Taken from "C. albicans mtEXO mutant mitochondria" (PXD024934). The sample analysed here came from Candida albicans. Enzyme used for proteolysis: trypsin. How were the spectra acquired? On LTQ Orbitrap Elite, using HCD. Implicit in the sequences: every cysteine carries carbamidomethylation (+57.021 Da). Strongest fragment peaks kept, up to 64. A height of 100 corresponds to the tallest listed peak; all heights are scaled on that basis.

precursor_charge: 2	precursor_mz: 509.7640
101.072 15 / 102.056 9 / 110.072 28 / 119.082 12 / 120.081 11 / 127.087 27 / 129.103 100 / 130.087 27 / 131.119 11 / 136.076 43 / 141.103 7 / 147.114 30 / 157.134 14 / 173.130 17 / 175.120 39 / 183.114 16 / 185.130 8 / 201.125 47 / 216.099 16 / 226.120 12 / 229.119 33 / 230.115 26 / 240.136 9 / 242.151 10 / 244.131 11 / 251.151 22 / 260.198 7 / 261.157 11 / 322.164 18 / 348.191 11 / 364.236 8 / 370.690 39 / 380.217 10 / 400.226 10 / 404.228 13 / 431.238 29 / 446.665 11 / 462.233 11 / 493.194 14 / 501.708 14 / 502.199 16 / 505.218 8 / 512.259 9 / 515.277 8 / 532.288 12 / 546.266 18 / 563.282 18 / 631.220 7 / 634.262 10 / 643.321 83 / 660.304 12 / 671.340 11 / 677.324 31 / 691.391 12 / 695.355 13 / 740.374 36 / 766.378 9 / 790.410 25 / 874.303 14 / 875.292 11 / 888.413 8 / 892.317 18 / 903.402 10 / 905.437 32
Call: IDINTNSNK
ID confidence: very high, 99%
Mass error: +4.3 ppm; Share of listed intensity explained: 34%
Labelled peaks:
y1	147.114
y2	261.157
y3	348.191
y4	462.233
y5	563.282
y6	677.324
y7	790.410
y8	905.437
b2	229.119
b6	671.340
y1-H2O	129.103
y1-NH3	130.087
y2-NH3	244.131
y6-NH3	660.304
y8-NH3	888.413
a2	201.125